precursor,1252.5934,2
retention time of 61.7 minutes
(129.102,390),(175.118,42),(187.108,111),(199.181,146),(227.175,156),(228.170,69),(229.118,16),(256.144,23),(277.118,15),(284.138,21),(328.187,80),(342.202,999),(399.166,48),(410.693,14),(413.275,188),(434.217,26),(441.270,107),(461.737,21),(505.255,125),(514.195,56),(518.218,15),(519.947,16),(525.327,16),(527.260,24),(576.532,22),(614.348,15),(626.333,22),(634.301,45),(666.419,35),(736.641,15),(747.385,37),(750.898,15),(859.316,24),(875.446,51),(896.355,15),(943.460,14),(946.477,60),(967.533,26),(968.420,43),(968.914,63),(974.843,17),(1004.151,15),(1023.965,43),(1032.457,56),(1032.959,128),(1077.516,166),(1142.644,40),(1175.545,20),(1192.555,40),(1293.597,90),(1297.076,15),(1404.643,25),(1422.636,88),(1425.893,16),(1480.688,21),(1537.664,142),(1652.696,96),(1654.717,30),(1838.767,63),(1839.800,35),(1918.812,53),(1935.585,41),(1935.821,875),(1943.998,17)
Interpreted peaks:
y1: 175.118
a2: 199.181
b2: 227.175
internal VK: 228.170
internal LD: 229.118
internal PW-28: 256.144
internal PW: 284.138
internal LDV: 328.187
b3: 342.202
internal PWD: 399.166
a4: 413.275
y3: 434.217
b4: 441.270
y4: 505.255
internal PWDD: 514.195
internal KPWD: 527.260
y5: 634.301
b6: 666.419
y6: 747.385
y7: 875.446
y8: 946.477
b8: 967.533
y16(2+): 968.420
y16(2+) isotope: 968.914
y17-17(2+): 1023.965
y17(2+): 1032.457
y17(2+) isotope: 1032.959
y9: 1077.516
y10: 1192.555
y11: 1293.597
y12-18: 1404.643
y12: 1422.636
y13: 1537.664
y14: 1652.696
y15: 1838.767
y16-17: 1918.812
y16: 1935.821
Sequence: LLDVKPWDDETDMAQLEAC[Carbamidomethyl]VR
Confidence: confident
Modified residues: carbamidomethylation on C19 | Precursor mass error: -0.0 ppm | Source protein: Elongation factor 1-delta (EEF1D, P29692) | Measured neutral mass: 2503.172 Da

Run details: Species sampled: Homo sapiens. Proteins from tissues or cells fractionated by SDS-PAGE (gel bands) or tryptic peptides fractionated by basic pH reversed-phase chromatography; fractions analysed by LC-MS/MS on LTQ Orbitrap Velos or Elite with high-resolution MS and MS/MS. Conditions of this sample: clinical group: histologically normal; time: adult; material: monocytes; extract: basic reversed-phase peptide fractionation; method: basic reversed-phase fractionation, LTQ Orbitrap Elite; fraction: 14. Peptides were fragmented with HCD.